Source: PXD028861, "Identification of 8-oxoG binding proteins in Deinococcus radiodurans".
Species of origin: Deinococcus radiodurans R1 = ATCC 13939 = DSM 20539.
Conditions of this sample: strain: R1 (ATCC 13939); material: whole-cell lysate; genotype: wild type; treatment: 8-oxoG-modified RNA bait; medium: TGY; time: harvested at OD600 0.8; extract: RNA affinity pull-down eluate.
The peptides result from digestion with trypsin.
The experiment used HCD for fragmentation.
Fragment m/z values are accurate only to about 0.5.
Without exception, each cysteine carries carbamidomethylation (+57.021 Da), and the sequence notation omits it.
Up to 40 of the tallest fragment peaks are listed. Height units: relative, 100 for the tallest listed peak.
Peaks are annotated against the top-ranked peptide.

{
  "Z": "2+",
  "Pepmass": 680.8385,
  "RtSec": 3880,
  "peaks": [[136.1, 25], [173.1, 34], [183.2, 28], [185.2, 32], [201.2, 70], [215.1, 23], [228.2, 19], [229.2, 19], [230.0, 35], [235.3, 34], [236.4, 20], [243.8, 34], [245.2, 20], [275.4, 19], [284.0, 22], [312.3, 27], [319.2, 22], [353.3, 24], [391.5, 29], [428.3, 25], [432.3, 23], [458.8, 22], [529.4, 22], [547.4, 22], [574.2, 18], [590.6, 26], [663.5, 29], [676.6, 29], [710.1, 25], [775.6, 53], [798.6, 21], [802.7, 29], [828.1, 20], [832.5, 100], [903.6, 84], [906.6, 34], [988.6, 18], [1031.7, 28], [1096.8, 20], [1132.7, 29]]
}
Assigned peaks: y3 319.2, y4 432.3, y5 547.4, y6 676.6, y7 775.6, y8 832.5, y9 903.6, y10 1031.7, y11 1132.7, b2 229.2, b5 529.4, b3-H2O 312.3, a2 201.2
Suggested sequence: DLTQAGVEDLSGR
Confidence: very strong
Bond coverage: 9 of 12 | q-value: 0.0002 | Protein: McrB-related protein (DR_B0143, Q9RZI5) | Measured neutral mass: 1359.662 Da